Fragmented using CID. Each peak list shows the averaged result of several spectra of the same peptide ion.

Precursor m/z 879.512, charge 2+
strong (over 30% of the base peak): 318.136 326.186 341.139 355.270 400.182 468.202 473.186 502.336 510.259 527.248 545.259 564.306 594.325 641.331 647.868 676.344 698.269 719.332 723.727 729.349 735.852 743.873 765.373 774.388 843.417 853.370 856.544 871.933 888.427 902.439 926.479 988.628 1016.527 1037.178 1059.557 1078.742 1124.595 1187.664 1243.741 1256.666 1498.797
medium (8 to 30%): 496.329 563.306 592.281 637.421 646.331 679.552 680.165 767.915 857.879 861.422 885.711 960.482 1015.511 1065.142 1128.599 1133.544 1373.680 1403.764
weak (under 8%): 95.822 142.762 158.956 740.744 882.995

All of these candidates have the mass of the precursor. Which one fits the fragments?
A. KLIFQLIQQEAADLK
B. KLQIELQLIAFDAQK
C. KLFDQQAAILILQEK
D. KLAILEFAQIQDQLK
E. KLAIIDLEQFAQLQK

Choice A, KLIFQLIQQEAADLK. The b and y ions that match come to 11 for A, 0 for B, 3 for C, 1 for D and 0 for E.

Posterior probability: 99%
Marked peaks: 355.270 b3; 400.182 int. QEAA; 502.336 b4; 646.331 y6; 647.868 b11-H2O²⁺; 774.388 y7; 856.544 b7; 902.439 y8; 1015.511 y9; 1016.527 y9+i; 1128.599 y10; 1256.666 y11; 1403.764 y12; 1498.797 b13